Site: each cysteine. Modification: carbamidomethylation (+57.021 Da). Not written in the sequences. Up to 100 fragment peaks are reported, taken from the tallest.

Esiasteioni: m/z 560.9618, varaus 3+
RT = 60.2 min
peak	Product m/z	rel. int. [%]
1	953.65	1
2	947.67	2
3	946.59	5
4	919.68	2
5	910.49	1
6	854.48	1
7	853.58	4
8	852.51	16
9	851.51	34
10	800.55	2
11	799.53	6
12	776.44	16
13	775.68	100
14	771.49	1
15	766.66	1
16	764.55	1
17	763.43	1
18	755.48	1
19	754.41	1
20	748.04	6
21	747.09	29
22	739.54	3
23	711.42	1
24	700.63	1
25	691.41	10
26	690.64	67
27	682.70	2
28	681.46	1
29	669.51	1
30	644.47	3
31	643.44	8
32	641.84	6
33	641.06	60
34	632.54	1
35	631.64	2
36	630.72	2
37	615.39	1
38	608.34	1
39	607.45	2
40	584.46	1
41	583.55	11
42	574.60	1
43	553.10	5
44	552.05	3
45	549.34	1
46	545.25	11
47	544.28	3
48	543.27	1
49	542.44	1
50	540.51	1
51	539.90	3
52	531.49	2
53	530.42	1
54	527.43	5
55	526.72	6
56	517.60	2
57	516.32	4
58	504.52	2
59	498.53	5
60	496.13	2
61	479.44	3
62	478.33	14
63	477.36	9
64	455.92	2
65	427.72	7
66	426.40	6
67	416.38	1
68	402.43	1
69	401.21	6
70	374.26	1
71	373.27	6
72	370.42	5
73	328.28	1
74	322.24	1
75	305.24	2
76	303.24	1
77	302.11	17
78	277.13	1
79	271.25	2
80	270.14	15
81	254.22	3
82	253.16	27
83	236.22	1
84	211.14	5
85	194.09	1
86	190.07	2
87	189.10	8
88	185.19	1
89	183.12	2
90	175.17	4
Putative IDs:
#1 MGLVDLVVDGEHQLR - 0.99
PTMs: none; Monoisotopic mass: 1679.8665 Da; Explained intensity: 53%; Species: Trypanosoma brucei; Measured neutral mass: 1679.864 Da
Explained peaks: 175.17 [y1], 739.54 [y6], 477.36 [y8^2], 526.72 [y9^2], 583.55 [y10^2], 641.06 [y11^2], 690.64 [y12^2], 747.09 [y13^2], 775.68 [y14^2], 189.10 [b2], 302.11 [b3], 401.21 [b4], 516.32 [b5], 270.14 [y2-18]

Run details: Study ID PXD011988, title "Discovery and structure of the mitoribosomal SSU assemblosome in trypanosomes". The material is from Trypanosoma brucei brucei TREU927. Conditions of this sample: strain: TREU927; material: affinity-purified mitoribosomal small subunit assembly intermediate. The peptides come from proteins digested with trypsin. Instrument = LTQ Orbitrap Elite. Expect fragment mass errors of up to 0.5 m/z.